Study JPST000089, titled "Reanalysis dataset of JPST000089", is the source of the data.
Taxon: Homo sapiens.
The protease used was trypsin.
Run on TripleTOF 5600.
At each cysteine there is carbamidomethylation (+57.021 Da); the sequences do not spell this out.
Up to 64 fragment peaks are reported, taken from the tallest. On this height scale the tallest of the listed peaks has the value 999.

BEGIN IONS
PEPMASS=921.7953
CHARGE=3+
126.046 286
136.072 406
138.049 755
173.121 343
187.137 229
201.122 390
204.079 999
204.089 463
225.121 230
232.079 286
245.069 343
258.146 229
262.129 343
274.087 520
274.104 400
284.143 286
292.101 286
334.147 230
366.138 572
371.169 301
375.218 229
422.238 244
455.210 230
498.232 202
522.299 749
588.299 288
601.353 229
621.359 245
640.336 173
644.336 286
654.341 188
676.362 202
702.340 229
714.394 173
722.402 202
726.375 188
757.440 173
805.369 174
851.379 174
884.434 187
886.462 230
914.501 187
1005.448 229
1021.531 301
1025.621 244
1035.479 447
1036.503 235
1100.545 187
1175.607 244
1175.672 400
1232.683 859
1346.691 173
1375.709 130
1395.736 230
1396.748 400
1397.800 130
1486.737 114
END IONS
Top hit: TVGIADSNYNWFYGPESQLVFLDK
How sure: strong, 90%
Calculated monoisotopic mass: 2762.3228 Da
Error: +14.9 ppm
Explained intensity: 18%
Bonds covered: 9 of 23
Source protein: Dermatan-sulfate epimerase-like protein (DSEL, Q8IZU8)
Residues: 326-349
Taxon: Homo sapiens
Residues the ladder does not order: T1-V2, I4-S7, N8-N10, W11-F12, Y13-G14, P15-L19, L22-K24
Marked peaks:
375.22,y3
522.30,y4
621.36,y5
1175.61,y10
1395.74,y12
201.12,b2
258.15,b3
644.34,b7
1035.48,b10